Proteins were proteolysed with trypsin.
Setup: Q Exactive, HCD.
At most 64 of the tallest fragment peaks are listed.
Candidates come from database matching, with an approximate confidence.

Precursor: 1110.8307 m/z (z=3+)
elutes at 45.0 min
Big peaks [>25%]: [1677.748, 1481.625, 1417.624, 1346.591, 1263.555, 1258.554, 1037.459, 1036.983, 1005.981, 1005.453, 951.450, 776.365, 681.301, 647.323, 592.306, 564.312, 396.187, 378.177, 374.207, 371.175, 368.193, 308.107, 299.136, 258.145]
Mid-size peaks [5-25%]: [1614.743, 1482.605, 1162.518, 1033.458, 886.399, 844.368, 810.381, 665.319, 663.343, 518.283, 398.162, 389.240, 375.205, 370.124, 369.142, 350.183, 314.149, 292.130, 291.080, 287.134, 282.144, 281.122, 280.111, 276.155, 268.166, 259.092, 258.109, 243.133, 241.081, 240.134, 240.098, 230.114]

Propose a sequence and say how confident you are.
FC(+57.02)PLYYQTNAPPSNPVAM(+15.99)TEEQEEELEK
Certainty: secure

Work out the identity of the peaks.
* 258.145 = y2-18
* 268.166 = PVA internal
* 276.155 = y2
* 280.111 = a2
* 281.122 = PSN-18 internal
* 282.144 = PPS internal
* 287.134 = TNA internal
* 299.136 = PSN internal
* 308.107 = b2
* 371.175 = C(+57.02)PL internal
* 374.207 = PLY internal
* 389.240 = y3
* 396.187 = PPSN internal
* 518.283 = y4
* 592.306 = PPSNPV internal
* 647.323 = y5
* 681.301 = b5
* 776.365 = y6
* 844.368 = b6
* 1033.458 = y8
* 1036.983 = y18^2+
* 1162.518 = y9
* 1258.554 = b10
* 1263.555 = y10
* 1346.591 = y11-64
* 1417.624 = y12-64
* 1481.625 = y12
* 1677.748 = y14